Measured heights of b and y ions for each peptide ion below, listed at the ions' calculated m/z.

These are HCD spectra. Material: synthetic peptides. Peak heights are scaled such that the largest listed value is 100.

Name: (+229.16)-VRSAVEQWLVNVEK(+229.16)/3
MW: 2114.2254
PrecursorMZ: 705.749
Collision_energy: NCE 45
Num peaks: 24
243.174 4 b2(2+)
286.690 3 b3(2+)
322.208 5 b4(2+)
329.239 8 b1
371.742 7 b5(2+)
376.276 100 y1
436.264 64 b6(2+)
485.340 8 b2
500.293 95 b7(2+)
505.318 67 y2
572.372 3 b3
593.333 30 b8(2+)
604.387 26 y3
643.409 7 b4
649.875 8 b9(2+)
699.409 2 b10(2+)
718.430 44 y4
742.477 12 b5
817.498 26 y5
871.520 76 b6
930.582 8 y6
999.578 73 b7
1185.658 14 b8
1298.742 4 b9

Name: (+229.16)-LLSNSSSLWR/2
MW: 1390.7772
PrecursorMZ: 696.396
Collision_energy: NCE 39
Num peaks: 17
175.119 100 y1
343.254 97 b1
361.198 16 y2
456.338 37 b2
474.282 6 y3
543.370 16 b3
561.314 6 y4
648.346 8 y5
657.413 20 b4
735.378 10 y6
744.445 13 b5
831.477 16 b6
849.421 10 y7
918.509 44 b7
936.453 36 y8
1031.593 23 b8
1049.537 41 y9

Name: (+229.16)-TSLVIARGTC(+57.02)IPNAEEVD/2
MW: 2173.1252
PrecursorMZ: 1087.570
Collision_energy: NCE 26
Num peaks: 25
233.113 2 y2
331.218 8 b1
418.250 4 b2
531.334 9 b3
630.402 10 b4
644.866 3 b10(2+)
701.408 15 b11(2+)
743.486 8 b5
749.934 2 b12(2+)
773.331 46 y7
806.956 11 b13(2+)
814.524 3 b6
842.474 15 b14(2+)
886.415 5 y8
906.996 34 b15(2+)
970.625 6 b7
971.517 94 b16(2+)
1021.051 100 b17(2+)
1128.694 3 b9
1288.724 4 b10
1360.616 3 y12
1401.809 36 b11
1431.653 5 y13
1544.737 5 y14
1643.806 3 y15

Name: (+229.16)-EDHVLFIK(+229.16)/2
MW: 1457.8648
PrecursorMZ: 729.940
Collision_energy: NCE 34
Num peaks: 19
355.687 4 b4(2+)
359.213 21 b1
376.276 57 y1
412.229 5 b5(2+)
474.240 100 b2
485.763 2 b6(2+)
489.360 29 y2
493.323 1 y6(2+)
550.837 2 y7(2+)
611.299 47 b3
636.428 41 y3
710.367 41 b4
749.512 54 y4
823.451 24 b5
848.581 16 y5
970.520 18 b6
985.640 28 y6
1083.604 9 b7
1100.667 5 y7

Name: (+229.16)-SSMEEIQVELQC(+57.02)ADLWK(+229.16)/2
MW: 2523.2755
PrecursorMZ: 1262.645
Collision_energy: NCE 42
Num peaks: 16
317.202 29 b1
376.276 58 y1
404.234 39 b2
535.275 25 b3
562.355 45 y2
664.317 56 b4
675.439 33 y3
790.466 9 y4
793.360 100 b5
861.503 5 y5
906.444 37 b6
1021.534 4 y6
1034.503 34 b7
1133.571 7 b8
1149.592 3 y7
1262.614 11 b9

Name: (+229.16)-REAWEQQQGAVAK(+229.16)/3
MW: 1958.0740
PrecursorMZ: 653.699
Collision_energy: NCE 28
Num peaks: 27
258.161 6 b2(2+)
273.694 3 y3(2+)
293.679 3 b3(2+)
376.276 69 y1
386.271 5 b1
386.719 6 b4(2+)
401.753 5 y6(2+)
447.313 92 y2
451.240 41 b5(2+)
465.782 4 y7(2+)
515.269 45 b6(2+)
546.381 59 y3
579.299 68 b7(2+)
586.351 4 b3
617.418 24 y4
643.328 100 b8(2+)
671.839 51 b9(2+)
674.440 74 y5
707.357 61 b10(2+)
756.891 36 b11(2+)
792.410 10 b12(2+)
802.498 16 y6
901.473 28 b5
930.557 4 y7
1029.531 7 b6
1058.616 4 y8
1157.590 4 b7

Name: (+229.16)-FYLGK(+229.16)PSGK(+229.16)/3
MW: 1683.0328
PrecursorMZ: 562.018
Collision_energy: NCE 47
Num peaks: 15
309.195 1 y4(2+)
376.276 22 y1
377.239 80 b1
433.297 25 y2
487.824 4 y5(2+)
516.334 9 y6(2+)
520.329 29 y3
534.336 5 b5(2+)
540.302 47 b2
572.876 5 y7(2+)
617.382 100 y4
653.386 18 b3
654.408 8 y8(2+)
710.407 13 b4
1031.661 2 y6

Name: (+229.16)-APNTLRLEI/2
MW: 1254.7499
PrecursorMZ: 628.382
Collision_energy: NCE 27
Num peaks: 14
132.102 1 y1
261.145 3 y2
301.207 100 b1
374.229 3 y3
441.772 32 b6(2+)
478.282 5 y8(2+)
498.314 9 b7(2+)
512.303 4 b3
530.330 3 y4
562.835 74 b8(2+)
613.351 11 b4
726.435 8 b5
744.461 2 y6
955.557 48 y8

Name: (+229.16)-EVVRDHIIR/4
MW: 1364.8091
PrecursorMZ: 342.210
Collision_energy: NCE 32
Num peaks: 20
175.119 41 y1
201.147 2 y3(2+)
269.677 4 y4(2+)
288.203 79 y2
322.517 2 b6(3+)
327.190 1 y5(2+)
357.229 12 b4(2+)
359.213 28 b1
360.212 3 b7(3+)
401.287 31 y3
405.241 4 y6(2+)
414.742 100 b5(2+)
454.775 7 y7(2+)
458.281 17 b2
483.272 24 b6(2+)
504.309 5 y8(2+)
538.346 6 y4
557.350 5 b3
653.373 2 y5
828.478 2 b5